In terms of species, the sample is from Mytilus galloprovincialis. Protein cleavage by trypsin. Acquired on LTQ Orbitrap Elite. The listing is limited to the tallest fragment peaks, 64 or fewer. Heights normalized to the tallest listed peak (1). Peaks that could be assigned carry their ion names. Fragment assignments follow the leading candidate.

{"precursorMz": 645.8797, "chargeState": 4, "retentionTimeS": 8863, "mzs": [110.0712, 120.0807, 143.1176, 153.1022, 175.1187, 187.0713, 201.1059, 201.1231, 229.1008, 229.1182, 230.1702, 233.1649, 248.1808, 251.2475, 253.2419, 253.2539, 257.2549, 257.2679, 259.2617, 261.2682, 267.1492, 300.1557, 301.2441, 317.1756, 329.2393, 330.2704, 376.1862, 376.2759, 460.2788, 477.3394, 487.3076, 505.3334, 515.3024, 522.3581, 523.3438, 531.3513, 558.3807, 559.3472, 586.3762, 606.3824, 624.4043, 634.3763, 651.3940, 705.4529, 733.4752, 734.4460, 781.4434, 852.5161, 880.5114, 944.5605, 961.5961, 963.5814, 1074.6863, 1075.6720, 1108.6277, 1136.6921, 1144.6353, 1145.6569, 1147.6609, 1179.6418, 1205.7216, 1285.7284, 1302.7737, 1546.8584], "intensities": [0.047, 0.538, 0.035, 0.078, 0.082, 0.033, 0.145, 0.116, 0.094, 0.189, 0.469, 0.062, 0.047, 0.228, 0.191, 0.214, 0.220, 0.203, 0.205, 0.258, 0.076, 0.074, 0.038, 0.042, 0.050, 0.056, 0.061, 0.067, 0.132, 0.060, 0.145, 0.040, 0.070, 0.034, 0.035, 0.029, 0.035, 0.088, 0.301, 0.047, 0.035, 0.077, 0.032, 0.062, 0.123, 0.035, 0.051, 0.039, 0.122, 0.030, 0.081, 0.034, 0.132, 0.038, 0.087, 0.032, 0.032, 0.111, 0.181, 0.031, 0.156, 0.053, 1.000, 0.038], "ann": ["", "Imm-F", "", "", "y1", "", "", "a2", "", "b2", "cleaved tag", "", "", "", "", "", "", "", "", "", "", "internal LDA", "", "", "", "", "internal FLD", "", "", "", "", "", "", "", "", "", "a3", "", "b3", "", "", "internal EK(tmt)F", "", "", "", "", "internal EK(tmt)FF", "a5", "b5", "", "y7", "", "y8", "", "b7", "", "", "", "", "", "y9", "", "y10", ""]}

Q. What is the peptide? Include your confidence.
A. VEK(tmt)FFLDAVPMLGTK(tmt)ASLR
Confidence: 99%

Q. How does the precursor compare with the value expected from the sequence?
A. Calculated m/z 645.8802 implies an error of -0.7 ppm.

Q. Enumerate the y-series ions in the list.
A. y1, y7, y8, y9 and y10.

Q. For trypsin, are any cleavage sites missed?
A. missed=2; after K3 and K15.